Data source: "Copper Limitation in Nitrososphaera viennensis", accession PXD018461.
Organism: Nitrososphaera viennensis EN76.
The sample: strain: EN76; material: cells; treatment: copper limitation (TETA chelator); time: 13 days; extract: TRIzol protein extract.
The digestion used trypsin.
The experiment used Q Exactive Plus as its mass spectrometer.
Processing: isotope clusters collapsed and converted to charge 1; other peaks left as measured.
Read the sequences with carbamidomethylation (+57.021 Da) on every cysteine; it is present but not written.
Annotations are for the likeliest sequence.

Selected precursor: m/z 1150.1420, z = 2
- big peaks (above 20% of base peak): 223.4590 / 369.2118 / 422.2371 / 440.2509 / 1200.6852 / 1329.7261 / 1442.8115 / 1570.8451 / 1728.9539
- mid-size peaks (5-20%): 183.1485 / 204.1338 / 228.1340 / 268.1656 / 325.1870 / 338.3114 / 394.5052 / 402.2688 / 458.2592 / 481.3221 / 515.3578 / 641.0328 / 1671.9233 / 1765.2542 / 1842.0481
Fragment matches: y17 (1728.9539); y14 (1442.8115); y13 (1329.7261); b5-H2O (440.2509); y15 (1570.8451); y12 (1200.6852); b4-H2O (369.2118); y18 (1842.0481); b3-H2O (268.1656); y16 (1671.9233); y4 (402.2688); b5 (458.2592); y5 (515.3578)
Top hit: ATLTALGTQIEAEDISAVLAAIK
Confidence in the match: 90%
Precursor mass error: +0.5 ppm | Explained intensity: 73% | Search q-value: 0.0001 | Protein match: Thiamine-binding protein domain-containing protein (NVIE_030150, A0A060HWA1) | Location: 37-59 | Measured neutral mass: 2298.269 Da | Residues whose order the peaks leave open: A1-A5, A12-V18, A20-K23